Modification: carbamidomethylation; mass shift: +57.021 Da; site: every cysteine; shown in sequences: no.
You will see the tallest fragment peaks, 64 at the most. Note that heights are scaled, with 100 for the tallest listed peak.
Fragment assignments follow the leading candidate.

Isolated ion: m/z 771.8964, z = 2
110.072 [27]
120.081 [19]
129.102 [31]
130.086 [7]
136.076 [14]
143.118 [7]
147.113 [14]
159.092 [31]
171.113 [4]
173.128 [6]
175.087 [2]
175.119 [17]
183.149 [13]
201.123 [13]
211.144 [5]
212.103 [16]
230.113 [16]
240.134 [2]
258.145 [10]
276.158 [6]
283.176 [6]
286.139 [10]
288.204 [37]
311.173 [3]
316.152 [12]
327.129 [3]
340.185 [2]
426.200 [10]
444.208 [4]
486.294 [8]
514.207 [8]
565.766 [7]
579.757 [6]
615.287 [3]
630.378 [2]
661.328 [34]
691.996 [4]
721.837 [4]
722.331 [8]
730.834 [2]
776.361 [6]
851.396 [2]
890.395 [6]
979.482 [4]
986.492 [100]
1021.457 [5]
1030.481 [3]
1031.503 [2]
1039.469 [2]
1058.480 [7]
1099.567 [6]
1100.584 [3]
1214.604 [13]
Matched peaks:
- internal TV-CO, 173.128
- y1+, 175.119
- internal IP-CO, 183.149
- internal TV, 201.123
- internal IP, 211.144
- b3-H2O+, 212.103
- b3+, 230.113
- y2+, 288.204
- b4-H2O+, 311.173
- internal TVD, 316.152
- b5-H2O+, 426.200
- b5+, 444.208
- y6+, 661.328
- y7+, 776.361
- y9+, 986.492
- y10+, 1099.567
- y11+, 1214.604
Proposed peptides:
* GATVDIPLDSGNDLR 0.90
Formula: C64H107N19O25
Theoretical neutral mass: 1541.7686 Da
Bond coverage: 8 of 14
Order not fixed by the main ion series: G1-T3, P7-L8, S10-D13

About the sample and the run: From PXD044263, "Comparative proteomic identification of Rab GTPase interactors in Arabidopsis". The sample material stems from Arabidopsis thaliana. Liquid-grown seedling roots treated with NAA; DTSSP crosslinking, microsome solubilisation in CHAPS, anti-GFP magnetic bead co-IP; short SDS-PAGE, in-gel trypsin digestion; C18 nanoLC 60 min gradient, Q Exactive HF, top-12 HCD. Recorded for this sample: strain: Col-0; material: roots; treatment: naphthyl acetic acid; dose: 5 µM; time: 3 days after treatment (17 days growth); medium: 0.3x Murashige and Skoog, 1% sucrose, liquid; extract: anti-GFP co-immunoprecipitation of crosslinked microsomes. Digestion was done with trypsin.